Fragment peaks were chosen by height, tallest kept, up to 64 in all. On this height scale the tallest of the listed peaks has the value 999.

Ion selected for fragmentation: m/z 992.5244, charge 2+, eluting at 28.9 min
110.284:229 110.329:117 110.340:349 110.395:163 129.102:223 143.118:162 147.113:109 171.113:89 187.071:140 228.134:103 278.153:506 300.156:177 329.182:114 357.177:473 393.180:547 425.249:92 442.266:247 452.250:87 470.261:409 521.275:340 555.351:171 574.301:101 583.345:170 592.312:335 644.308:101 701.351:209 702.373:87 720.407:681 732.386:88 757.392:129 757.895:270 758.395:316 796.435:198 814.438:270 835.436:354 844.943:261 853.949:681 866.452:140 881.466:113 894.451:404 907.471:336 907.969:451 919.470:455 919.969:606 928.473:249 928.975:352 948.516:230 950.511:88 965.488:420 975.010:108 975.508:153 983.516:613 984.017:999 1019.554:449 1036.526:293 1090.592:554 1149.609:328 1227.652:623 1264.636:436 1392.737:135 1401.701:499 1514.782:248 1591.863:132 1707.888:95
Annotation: 147.113 [y1 +K]; 278.153 [y2 +M]; 393.180 [y3 +D]; 521.275 [y4 +K]; 592.312 [y5 +A]; 720.407 [y6 +K]; 835.436 [y7 +D]; 948.516 [y8 +I]; 1019.554 [y9 +A]; 1090.592 [y10 +A]; 1227.652 [y11 +H]; 1401.701 [y12 +C[+71.0371]]; 701.351 [y12²⁺]; 1514.782 [y13 +L]; 757.895 [y13²⁺]; 814.438 [y14²⁺ +I]; 907.471 [y16²⁺ +GE]; 171.113 [b2 +GI]; 228.134 [b3 +G]; 357.177 [b4 +E]; 470.261 [b5 +I]; 583.345 [b6 +L]; 757.392 [b7 +C[+71.0371]]; 894.451 [b8 +H]; 965.488 [b9 +A]; 1036.526 [b10 +A]; 1149.609 [b11 +I]; 1264.636 [b12 +D]; 1392.737 [b13 +K]; 732.386 [b14²⁺ +A]; 1591.863 [b15 +K]; 796.435 [b15²⁺]; 853.949 [b16²⁺ +D]; 919.470 [b17²⁺ +M]; 129.102 [y1-H2O]; 574.301 [y5-H2O]; 452.250 [b5-H2O]; 844.943 [b16-H2O²⁺]; 143.118 [a2]; 329.182 [a4]; 442.266 [a5]; 555.351 [a6]; 866.452 [a8]; 983.516 [prec-H2O²⁺]; 984.017 [prec-NH3²⁺]; 187.071 [internal-GE]; 300.156 [internal-IGE]; 758.395 [y13²⁺+i]; 907.969 [y16²⁺+i]; 919.969 [b17²⁺+i]
Proposed sequence: GIGEILC[+71.0371]HAAIDKAKDMK (confidence 0.90)
Calculated mass: 1983.0282 Da
Mass error: +3.1 ppm
Protein match: Transcriptional regulator, MarR family with acetyltransferase activity (Amuc_0834, B2UQD2)
Order not fixed by the main ion series: G1-I2

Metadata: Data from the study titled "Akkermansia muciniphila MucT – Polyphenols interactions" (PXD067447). Species: Akkermansia muciniphila ATCC BAA-835. The sample: strain: MucT (ATCC BAA-835); material: cells; medium: basal medium; treatment: vehicle control; time: 12 h. Peptides were produced with trypsin as the protease. Fragmentation by HCD; spectra measured on Orbitrap Exploris 480.